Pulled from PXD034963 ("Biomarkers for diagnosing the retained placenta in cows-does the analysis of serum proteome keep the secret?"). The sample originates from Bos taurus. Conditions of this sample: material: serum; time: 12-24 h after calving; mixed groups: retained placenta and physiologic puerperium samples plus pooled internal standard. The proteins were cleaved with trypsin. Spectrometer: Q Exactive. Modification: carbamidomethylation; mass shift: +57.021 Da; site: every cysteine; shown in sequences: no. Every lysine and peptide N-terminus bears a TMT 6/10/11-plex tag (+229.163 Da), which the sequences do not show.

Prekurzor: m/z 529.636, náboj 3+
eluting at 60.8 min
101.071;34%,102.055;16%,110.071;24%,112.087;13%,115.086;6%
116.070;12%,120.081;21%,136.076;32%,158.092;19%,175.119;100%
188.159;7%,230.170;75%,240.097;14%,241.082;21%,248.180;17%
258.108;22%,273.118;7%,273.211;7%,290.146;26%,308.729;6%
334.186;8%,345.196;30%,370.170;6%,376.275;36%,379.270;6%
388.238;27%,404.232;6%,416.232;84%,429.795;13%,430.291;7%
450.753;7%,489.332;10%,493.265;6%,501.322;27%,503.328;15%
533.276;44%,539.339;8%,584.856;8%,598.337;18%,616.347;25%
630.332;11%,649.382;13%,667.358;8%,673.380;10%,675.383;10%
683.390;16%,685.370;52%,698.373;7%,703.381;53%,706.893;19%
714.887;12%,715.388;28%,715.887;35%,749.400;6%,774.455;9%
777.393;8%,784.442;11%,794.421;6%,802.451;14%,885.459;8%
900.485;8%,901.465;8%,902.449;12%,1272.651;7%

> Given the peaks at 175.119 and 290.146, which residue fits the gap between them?
Delta = 115.027; match: aspartate (D) (residue mass 115.027).

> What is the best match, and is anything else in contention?
#1 GKITFYEDR - 0.99

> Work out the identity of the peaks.
y1 175.119, cleaved tag 230.170, imm Y 136.076, y2 290.146, imm F 120.081, b8²⁺ 706.893, y1-NH3 158.092, imm E 102.055, b5²⁺ 503.328, imm R-NH3 112.087, b7²⁺ 649.382, b4²⁺ 429.795, b6²⁺ 584.856, y2-NH3 273.118, b3²⁺ 379.270

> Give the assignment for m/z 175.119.
That's y1 at m/z 175.119, in other words the last residue (R), charge 1+.

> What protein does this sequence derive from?
Gamma-crystallin A (CRYGA, P02527), residues 2 to 10 (other genes whose proteins hold it: 5).

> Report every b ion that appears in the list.
b3, b4, b5, b6, b7 and b8.

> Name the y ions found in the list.
y1 and y2.